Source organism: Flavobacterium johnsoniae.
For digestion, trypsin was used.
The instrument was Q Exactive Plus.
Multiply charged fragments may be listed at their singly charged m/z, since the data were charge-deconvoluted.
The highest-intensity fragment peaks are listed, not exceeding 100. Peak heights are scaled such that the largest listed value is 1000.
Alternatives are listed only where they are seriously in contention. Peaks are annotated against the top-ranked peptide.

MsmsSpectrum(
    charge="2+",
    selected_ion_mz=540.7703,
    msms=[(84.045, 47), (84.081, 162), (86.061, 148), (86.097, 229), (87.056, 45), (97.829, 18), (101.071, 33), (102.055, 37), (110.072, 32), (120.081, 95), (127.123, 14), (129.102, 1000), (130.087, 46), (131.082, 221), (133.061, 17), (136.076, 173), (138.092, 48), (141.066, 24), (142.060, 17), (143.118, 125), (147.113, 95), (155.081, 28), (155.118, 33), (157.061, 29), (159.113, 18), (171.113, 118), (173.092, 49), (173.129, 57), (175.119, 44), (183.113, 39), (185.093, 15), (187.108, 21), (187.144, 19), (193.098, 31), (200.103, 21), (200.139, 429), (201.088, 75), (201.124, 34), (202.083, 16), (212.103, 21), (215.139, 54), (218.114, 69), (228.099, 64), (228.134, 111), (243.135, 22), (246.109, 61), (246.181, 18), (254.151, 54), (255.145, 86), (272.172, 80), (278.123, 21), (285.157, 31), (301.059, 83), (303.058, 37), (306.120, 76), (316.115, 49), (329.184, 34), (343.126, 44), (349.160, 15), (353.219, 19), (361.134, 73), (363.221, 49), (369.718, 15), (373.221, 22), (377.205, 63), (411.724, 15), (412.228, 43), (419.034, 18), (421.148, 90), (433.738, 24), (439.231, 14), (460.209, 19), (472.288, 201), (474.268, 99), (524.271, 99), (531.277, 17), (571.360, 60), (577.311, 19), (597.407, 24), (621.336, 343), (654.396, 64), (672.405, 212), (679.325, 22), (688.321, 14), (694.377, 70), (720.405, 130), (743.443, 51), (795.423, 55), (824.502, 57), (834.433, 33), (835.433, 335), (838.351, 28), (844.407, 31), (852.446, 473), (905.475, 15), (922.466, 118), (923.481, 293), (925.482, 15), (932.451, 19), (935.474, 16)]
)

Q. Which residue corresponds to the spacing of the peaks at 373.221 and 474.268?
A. Delta = 101.047; match: threonine (T) (residue mass 101.048).

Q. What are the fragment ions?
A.
y(1)+: 175.119
y(2)+: 272.172
y(3)+: 373.221
y(4)+: 474.268
y(5)+: 621.336
y(6)+: 720.405
y(7)+: 835.433
y(8)+: 922.466
b(2)+: 246.109
b(3)+: 361.134
b(4)+: 460.209
y(2)-NH3+: 255.145
b(2)-H2O+: 228.099
b(3)-H2O+: 343.126
a(1)+: 131.082
a(2)+: 218.114
Imm-F: 120.081

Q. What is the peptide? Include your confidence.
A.
#1 (+57.02)-TSDVFTTPR	85%